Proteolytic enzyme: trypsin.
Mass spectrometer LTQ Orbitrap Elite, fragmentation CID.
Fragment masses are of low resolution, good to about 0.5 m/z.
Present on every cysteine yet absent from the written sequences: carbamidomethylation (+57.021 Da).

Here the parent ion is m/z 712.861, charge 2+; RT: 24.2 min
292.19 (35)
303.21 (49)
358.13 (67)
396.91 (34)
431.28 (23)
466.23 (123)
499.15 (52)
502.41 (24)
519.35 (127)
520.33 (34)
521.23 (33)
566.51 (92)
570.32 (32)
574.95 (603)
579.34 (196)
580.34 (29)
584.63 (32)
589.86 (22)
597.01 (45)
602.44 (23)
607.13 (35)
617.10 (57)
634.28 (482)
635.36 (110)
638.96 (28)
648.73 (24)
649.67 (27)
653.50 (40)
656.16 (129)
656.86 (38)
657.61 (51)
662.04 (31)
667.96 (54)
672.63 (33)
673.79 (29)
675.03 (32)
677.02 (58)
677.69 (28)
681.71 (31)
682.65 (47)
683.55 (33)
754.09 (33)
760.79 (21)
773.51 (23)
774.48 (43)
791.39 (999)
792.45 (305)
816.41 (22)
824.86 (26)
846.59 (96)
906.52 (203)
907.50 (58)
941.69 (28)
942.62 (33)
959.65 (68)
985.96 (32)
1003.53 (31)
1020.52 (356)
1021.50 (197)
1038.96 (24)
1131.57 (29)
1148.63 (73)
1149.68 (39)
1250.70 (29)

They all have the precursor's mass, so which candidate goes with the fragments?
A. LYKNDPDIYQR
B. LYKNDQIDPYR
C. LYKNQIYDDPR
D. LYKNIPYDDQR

LYKNDPDIYQR, labeled A.

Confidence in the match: confident, 99%
Peak assignments: 791.39 = y6, 574.95 = y9++, 634.28 = b5, 1020.52 = y8, 792.45 = y6 iso1, 906.52 = y7, 1021.50 = y8 iso1, 579.34 = y4, 656.16 = y10++, 519.35 = b4, 466.23 = y3, 635.36 = b5 iso1, 846.59 = b7, 1148.63 = y9, 959.65 = b8, 907.50 = y7 iso1, 303.21 = y2, 774.48 = y6-NH3, 1149.68 = y9 iso1, 520.33 = b4 iso1, 942.62 = b8-NH3, 1003.53 = y8-NH3, 1131.57 = y9-NH3, 580.34 = y4 iso1, 1250.70 = b10, 773.51 = y6-H2O